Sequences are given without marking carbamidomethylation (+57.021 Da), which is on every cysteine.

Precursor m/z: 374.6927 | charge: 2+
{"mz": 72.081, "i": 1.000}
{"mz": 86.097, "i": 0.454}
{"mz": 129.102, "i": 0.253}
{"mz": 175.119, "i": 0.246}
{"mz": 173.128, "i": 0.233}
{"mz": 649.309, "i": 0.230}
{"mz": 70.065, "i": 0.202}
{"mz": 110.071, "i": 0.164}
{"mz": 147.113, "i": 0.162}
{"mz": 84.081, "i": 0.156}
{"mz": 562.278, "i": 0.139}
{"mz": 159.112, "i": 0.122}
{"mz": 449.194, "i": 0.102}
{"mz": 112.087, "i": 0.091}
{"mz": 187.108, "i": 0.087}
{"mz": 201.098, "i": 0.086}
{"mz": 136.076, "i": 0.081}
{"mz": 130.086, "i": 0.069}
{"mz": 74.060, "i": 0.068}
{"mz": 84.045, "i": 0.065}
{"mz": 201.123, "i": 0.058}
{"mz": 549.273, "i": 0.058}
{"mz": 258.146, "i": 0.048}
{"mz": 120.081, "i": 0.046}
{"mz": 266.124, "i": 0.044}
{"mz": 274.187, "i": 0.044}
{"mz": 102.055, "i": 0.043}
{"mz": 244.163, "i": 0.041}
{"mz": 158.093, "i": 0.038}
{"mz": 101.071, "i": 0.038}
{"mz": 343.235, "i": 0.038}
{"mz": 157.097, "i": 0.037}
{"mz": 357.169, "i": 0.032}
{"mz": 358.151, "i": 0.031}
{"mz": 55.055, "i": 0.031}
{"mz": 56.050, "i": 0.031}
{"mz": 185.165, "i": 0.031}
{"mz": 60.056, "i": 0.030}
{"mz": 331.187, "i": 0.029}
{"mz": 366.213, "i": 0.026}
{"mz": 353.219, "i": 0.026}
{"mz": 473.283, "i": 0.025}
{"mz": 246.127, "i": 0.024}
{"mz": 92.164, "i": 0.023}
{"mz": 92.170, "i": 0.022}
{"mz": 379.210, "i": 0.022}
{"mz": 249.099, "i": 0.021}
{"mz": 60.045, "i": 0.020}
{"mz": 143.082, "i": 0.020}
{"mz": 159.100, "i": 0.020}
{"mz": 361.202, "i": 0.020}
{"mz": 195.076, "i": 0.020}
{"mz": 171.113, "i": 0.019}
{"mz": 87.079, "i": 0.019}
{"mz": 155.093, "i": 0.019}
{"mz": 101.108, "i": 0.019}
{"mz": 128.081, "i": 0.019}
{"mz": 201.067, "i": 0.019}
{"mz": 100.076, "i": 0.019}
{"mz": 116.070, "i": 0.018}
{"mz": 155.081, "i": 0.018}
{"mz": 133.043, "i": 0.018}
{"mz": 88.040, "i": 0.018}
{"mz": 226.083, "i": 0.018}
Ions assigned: immonium S at 60.05, immonium V at 72.08, immonium Q-NH3 at 84.05, immonium Q at 101.07, immonium R-NH3 at 112.09, y1-NH3+ at 158.09, a2+ at 159.11, y1+ at 175.12, b2+ at 187.11, y4++ at 246.13, b3+ at 258.15, y5+ at 562.28, y6+ at 649.31
Match: VSAQMGR (85%)
Formula: C29H53N11O10S
Theoretical neutral mass: 747.3698 Da
Precursor mass error: +1.5 ppm
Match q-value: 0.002
Precursor neutral mass: 747.371 Da
Residues whose order the peaks leave open: Q4-G6

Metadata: The biological source of the sample is Mus musculus. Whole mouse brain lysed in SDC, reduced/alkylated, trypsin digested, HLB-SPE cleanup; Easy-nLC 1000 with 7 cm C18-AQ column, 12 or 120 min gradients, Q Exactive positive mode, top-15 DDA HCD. Sample conditions: material: brain tryptic digest; dose: 100 ng peptide injected. Digest: trypsin. Recorded with HCD fragmentation (instrument: Q Exactive).